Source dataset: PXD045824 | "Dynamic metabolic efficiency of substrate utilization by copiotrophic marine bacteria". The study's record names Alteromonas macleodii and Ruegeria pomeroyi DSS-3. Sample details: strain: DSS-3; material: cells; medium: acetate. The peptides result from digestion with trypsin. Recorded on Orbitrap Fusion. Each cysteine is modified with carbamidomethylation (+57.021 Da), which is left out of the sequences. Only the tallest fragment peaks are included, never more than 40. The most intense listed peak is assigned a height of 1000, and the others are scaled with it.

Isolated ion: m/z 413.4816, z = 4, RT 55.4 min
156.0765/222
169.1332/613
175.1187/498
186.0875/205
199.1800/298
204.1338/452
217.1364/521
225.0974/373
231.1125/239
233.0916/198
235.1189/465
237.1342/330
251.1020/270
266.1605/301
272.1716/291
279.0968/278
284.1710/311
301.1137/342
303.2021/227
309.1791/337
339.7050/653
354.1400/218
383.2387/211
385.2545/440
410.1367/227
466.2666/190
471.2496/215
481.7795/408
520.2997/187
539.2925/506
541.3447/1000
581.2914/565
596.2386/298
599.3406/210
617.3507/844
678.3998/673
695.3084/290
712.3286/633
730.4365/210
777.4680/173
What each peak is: y5 = 617.3507; y5++ = 309.1791; y2 = 284.1710; y2-H2O = 266.1605; y3 = 383.2387; y6 = 730.4365; y4 = 520.2997
Peptide matches:
1. ISHEQNVILPHVHK	90%
Mods: none | Elemental formula: C74H119N23O20 | Calculated mass: 1649.9002 Da | Error: -1.7 ppm | Share of listed intensity explained: 16% | Cleavages seen: 5 of 13 | Source protein: Sulfite reductase, putative (SPO2634, Q5LQ62) | Protein positions: 370-383 | Order not fixed by the main ion series: I1-I8, H13-K14